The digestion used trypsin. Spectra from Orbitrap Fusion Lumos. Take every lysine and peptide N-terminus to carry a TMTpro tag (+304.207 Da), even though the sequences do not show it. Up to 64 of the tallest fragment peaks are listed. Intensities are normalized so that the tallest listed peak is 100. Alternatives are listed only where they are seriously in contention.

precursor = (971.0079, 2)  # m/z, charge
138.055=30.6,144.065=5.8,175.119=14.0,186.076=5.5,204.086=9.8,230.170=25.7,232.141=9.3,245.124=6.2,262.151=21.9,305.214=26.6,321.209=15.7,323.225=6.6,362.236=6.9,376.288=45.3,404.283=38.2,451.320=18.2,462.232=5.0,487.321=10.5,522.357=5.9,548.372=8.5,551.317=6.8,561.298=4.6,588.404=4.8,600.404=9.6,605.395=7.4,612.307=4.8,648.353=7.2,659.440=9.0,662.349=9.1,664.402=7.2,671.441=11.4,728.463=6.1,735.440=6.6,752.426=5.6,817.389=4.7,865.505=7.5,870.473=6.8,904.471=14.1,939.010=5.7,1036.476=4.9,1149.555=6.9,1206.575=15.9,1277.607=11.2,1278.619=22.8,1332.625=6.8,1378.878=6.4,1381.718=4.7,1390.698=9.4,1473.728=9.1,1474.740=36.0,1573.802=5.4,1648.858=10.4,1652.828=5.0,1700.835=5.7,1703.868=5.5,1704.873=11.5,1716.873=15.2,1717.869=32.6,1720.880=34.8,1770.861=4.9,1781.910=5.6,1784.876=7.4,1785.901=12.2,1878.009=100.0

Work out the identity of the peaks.
376.288 a1, 404.283 b1, 305.214 intact tag, 262.151 y2, 1206.575 y11, 175.119 y1, 671.441 b4-CH4SO, 1277.607 y12, 487.321 b2-CH4SO, 600.404 b3-CH4SO, 1390.698 y13, 662.349 y6, 1473.728 y14-CH4SO, 664.402 b3, 1149.555 y10, 551.317 b2, 735.440 b4, 245.124 y2-NH3, 728.463 b5-CH4SO, 939.010 precursor-CH4SO++, 462.232 y4, 561.298 y5

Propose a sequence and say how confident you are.
VM[Oxidation]LAGPNFETVAESR 99%

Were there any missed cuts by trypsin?
No missed sites.

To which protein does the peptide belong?
Purine nucleoside phosphorylase (Pnp, P23492), residues 193 to 207 (other genes whose proteins hold it: 2).

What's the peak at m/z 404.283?
m/z 404.283 is b1: the first residue (V), charge 1+.

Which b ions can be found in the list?
b1, b2, b3 and b4.